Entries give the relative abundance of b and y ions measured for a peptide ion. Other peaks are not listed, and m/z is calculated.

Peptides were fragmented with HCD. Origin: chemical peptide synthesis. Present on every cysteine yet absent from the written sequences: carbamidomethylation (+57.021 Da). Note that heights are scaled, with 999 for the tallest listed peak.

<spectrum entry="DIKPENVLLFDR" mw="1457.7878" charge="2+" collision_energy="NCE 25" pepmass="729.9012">
<masses>175.119 229.118 290.146 357.213 437.214 454.266 550.298 551.798 583.309 615.846 663.382 672.388 697.352 762.451 796.420 876.494 909.504 1005.536 1022.588 1102.589 1169.656 1230.684 1284.683</masses>
<heights>51 27 11 44 24 8 27 99 12 525 52 326 5 19 12 30 7 25 9 999 4 21 23</heights>
<assignment>"y1" "b2" "y2" "b3" "y3" "b4" "y4" "y9(2+)" "b5" "y10(2+)" "y5" "y11(2+)" "b6" "y6" "b7" "y7" "b8" "y8" "b9" "y9" "b10" "y10" "b11"</assignment>
</spectrum>

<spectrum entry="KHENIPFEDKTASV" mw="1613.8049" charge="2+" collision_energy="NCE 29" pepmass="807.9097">
<masses>205.118 266.161 377.203 395.204 505.298 509.247 555.764 619.812 620.325 622.331 670.336 705.854 743.862 749.368 749.370 866.452 896.436 993.489 995.495 1106.573 1110.521 1220.616 1238.616 1339.664 1349.658</masses>
<heights>132 305 136 129 160 82 31 101 162 999 297 388 466 322 322 71 36 738 122 64 172 55 57 14 90</heights>
<assignment>"y2" "b2" "y4" "b3" "y5" "b4" "b9(2+)" "b10(2+)" "y6" "b5" "b11(2+)" "b12(2+)" "y13(2+)" "y7" "b13(2+)" "b7" "y8" "y9" "b8" "y10" "b9" "y11" "b10" "b11" "y12"</assignment>
</spectrum>

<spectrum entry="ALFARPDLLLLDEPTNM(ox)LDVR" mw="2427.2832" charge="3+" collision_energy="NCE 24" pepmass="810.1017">
<masses>175.119 185.128 274.187 332.197 382.192 389.214 403.234 432.716 442.753 481.242 499.295 502.298 545.763 555.837 559.335 603.277 612.379 649.334 659.819 669.893 716.361 734.414 763.377 771.415 772.903 782.940 864.424 884.499 890.486 961.477 964.003 997.583 1013.536 1049.054 1078.059 1090.520 1110.667 1122.588 1127.593 1205.547 1223.751 1318.631 1338.778 1431.715 1467.821</masses>
<heights>96 60 262 25 8 95 10 10 45 999 312 82 68 419 83 24 156 52 70 164 26 52 62 27 3 4 73 126 3 806 32 438 4 5 5 116 408 25 7 269 115 71 81 12 186</heights>
<assignment>"y1" "b2" "y2" "b3" "y6(2+)" "y3" "b4" "y7(2+)" "b8(2+)" "y8(2+)" "b9(2+)" "y4" "y9(2+)" "b10(2+)" "b5" "y10(2+)" "b11(2+)" "y5" "y11(2+)" "b12(2+)" "y12(2+)" "b13(2+)" "y6" "b7" "y13(2+)" "b14(2+)" "y7" "b8" "b16(2+)" "y8" "b17(2+)" "b9" "y17(2+)" "y18(2+)" "b19(2+)" "y9" "b10" "y19(2+)" "b20(2+)" "y10" "b11" "y11" "b12" "y12" "b13"</assignment>
</spectrum>

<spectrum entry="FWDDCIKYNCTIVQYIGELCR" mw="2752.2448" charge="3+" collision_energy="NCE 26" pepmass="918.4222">
<masses>175.119 334.155 448.234 519.755 569.290 634.298 747.382 752.305 808.847 837.324 858.381 910.445 922.411 1003.942 1038.504 1137.572 1153.516 1210.556</masses>
<heights>250 124 93 73 82 886 682 85 108 89 132 999 233 130 879 647 99 275</heights>
<assignment>"y1" "b2" "y3" "y8(2+)" "y9(2+)" "y5" "y6" "b11(2+)" "b12(2+)" "b6" "b13(2+)" "y7" "b14(2+)" "b15(2+)" "y8" "y9" "b18(2+)" "y19(2+)"</assignment>
</spectrum>

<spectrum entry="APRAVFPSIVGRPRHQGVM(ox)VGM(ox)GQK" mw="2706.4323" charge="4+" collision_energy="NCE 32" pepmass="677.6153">
<masses>147.113 169.097 275.171 325.198 332.193 370.216 413.732 470.274 495.304 502.300 536.250 602.284 626.370 642.372 642.703 691.714 724.737 743.744 752.947 792.756 826.457 854.450 939.541</masses>
<heights>999 101 84 137 290 96 127 68 178 79 71 125 354 416 155 443 278 836 185 330 148 739 138</heights>
<assignment>"y1" "b2" "y2" "b3" "y3" "b7(2+)" "b8(2+)" "b9(2+)" "b5" "b14(3+)" "y5" "y11(2+)" "b12(2+)" "b6" "b18(3+)" "b19(3+)" "b20(3+)" "b21(3+)" "b14(2+)" "b22(3+)" "b8" "b24(3+)" "b9"</assignment>
</spectrum>

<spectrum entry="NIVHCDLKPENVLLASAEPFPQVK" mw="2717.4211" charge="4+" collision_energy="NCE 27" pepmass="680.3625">
<masses>147.113 228.134 246.181 327.203 358.211 374.240 464.262 471.293 473.906 501.766 511.601 549.296 572.975 601.986 603.800 618.361 660.822 710.356 715.414 739.319 766.898 823.440 844.456 852.403 858.959 902.475 915.493 937.993 980.498 1002.515 1002.525 1073.563 1186.647</masses>
<heights>50 40 29 37 393 17 22 383 36 13 51 77 27 21 16 65 78 356 999 31 483 310 144 114 190 100 115 52 42 210 210 58 31</heights>
<assignment>"y1" "b2" "y2" "b3" "y6(2+)" "y3" "b4" "y4" "b12(3+)" "y9(2+)" "b13(3+)" "b14(3+)" "b15(3+)" "b16(3+)" "b10(2+)" "y5" "b11(2+)" "b12(2+)" "y6" "b6" "b13(2+)" "b14(2+)" "y7" "b7" "b15(2+)" "b16(2+)" "y8" "b17(2+)" "b8" "b18(2+)" "y9" "y10" "y11"</assignment>
</spectrum>

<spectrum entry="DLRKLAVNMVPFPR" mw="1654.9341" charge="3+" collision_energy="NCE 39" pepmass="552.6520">
<masses>175.119 229.118 258.650 272.172 398.756 419.240 455.777 513.314 516.293 521.297 615.361 626.398 697.436 714.419 746.402 796.504 860.445 910.547 1041.587</masses>
<heights>312 35 83 149 28 64 20 36 999 27 105 29 87 15 79 41 96 36 31</heights>
<assignment>"y1" "b2" "y4(2+)" "y2" "b7(2+)" "y3" "b8(2+)" "b4" "y4" "b9(2+)" "y5" "b5" "b6" "y12(2+)" "y6" "b7" "y7" "b8" "b9"</assignment>
</spectrum>

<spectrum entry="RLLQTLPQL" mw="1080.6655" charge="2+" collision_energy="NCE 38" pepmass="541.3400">
<masses>132.102 256.171 260.160 270.192 306.695 357.213 383.277 511.335 612.383 725.467 822.520 950.578</masses>
<heights>80 36 132 24 39 542 88 175 885 999 10 108</heights>
<assignment>"y1" "b4(2+)" "y2" "b2" "b5(2+)" "y3" "b3" "b4" "b5" "b6" "b7" "b8"</assignment>
</spectrum>

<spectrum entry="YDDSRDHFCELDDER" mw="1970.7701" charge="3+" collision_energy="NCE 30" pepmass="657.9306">
<masses>175.119 279.098 304.162 419.188 445.175 468.690 518.710 534.215 542.224 598.725 610.754 647.299 663.246 719.788 752.285 776.342 789.834 834.815 847.347 889.344 904.861 936.373 1036.412 1083.441</masses>
<heights>170 82 999 132 219 20 125 167 91 165 33 240 279 38 110 262 146 462 218 403 295 379 74 134</heights>
<assignment>"y1" "b2" "y2" "y3" "b7(2+)" "y7(2+)" "b8(2+)" "y4" "y8(2+)" "b9(2+)" "y9(2+)" "y5" "b10(2+)" "b11(2+)" "b6" "y6" "y12(2+)" "b13(2+)" "y13(2+)" "b7" "y14(2+)" "y7" "b8" "y8"</assignment>
</spectrum>